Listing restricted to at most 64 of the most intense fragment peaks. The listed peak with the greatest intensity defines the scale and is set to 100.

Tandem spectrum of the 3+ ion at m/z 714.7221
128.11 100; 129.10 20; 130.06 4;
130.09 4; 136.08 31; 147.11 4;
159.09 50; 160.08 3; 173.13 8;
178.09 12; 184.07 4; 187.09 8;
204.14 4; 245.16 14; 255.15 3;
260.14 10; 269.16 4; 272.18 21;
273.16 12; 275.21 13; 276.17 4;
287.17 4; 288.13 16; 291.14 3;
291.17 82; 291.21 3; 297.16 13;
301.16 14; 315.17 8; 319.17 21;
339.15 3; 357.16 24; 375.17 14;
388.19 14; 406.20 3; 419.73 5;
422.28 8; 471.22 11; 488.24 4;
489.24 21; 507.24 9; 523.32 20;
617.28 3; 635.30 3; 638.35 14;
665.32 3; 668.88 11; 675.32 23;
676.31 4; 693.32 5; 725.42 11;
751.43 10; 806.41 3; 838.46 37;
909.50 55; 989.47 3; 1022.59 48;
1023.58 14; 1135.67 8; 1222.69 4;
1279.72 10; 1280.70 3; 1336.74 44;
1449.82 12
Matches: {"[+42.0106]-LYSTWIGGSILASLDTFKK": 0.85}
Modifications: acetylation on the N-terminus; Chemical formula: C101H156N22O29; Error: +1.7 ppm; Cleavages seen: 16 of 18; Precursor neutral mass: 2141.144 Da; Stretches of unproven order: L1-Y2, G8-S9
Fragment matches: 128.11 is a1 | 291.17 is a2 | 909.50 is y8 | 159.09 is imm W | 1022.59 is y9 | 1336.74 is y13 | 838.46 is y7 | 136.08 is imm Y | 357.16 is internal STW-H2O | 675.32 is b5-H2O | 489.24 is b4-H2O | 319.17 is b2 | 523.32 is y4 | 129.10 is y1-H2O | 288.13 is internal TW | 375.17 is internal STW | 301.16 is b2-H2O | 388.19 is b3-H2O | 638.35 is y5 | 275.21 is y2 | 1449.82 is y14 | 668.88 is y13++ | 725.42 is y14++ | 751.43 is y6 | 260.14 is internal TW-CO | 1279.72 is y12 | 507.24 is b4 | 422.28 is y3 | 1135.67 is y10 | 315.17 is internal IGGS | 419.73 is y7++ | 693.32 is b5 | 147.11 is y1 | 276.17 is internal FK | 130.09 is y1-NH3 | 806.41 is b6 | 989.47 is b9-H2O | 665.32 is a5 | 406.20 is b3

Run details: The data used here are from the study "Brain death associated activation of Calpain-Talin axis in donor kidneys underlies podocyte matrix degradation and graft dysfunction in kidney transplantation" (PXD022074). The sample is from Homo sapiens. Sample details: run type: fraction series; material: kidney cortex biopsy, pooled; fraction: gel slice 15. Proteins were digested with trypsin. Acquired on Q Exactive HF.